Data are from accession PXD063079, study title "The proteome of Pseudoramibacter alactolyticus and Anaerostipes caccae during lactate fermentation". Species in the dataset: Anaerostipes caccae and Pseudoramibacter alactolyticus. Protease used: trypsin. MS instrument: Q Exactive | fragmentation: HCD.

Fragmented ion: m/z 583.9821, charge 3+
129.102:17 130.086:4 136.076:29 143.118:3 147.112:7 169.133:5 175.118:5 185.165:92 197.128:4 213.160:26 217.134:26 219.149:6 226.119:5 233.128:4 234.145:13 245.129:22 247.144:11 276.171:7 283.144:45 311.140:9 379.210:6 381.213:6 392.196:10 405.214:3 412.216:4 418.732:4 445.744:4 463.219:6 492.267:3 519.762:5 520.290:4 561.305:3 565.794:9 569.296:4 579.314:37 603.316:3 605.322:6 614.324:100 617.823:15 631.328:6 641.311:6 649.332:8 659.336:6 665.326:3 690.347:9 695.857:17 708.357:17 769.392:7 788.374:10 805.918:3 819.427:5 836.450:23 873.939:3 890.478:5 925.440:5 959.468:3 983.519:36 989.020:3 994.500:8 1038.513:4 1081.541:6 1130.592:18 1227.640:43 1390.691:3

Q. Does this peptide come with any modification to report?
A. No, nothing to report.

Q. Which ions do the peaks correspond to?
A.
ion	m/z
y(1)	147.112
y(2)	234.145
y(3)	381.213
y(5)	579.314
y(6)	708.357
y(7)	836.450
y(7)++	418.732
y(8)	983.519
y(8)++	492.267
y(9)	1130.592
y(9)++	565.794
y(10)	1227.640
y(10)++	614.324
y(11)	1390.691
y(11)++	695.857
y(12)++	769.392
b(2)	213.160
y(1)-H2O	129.102
y(1)-NH3	130.086
y(5)-H2O	561.305
y(6)-H2O	690.347
y(7)-NH3	819.427
y(10)-H2O++	605.322
a(2)	185.165
internal PF-CO	217.134
internal VF-CO	219.149
internal PF	245.129
internal VF	247.144
internal FK	276.171
internal FY-CO	283.144
internal FY	311.140
internal PFF	392.196
internal FKE	405.214
internal PFFK	520.290
internal PFFKE	649.332
Y immonium	136.076

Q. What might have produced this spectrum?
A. LVFYPFFKEPTFSK (prob. 0.99)

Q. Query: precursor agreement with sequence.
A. m/z (calc) = 583.9799; error = +3.8 ppm.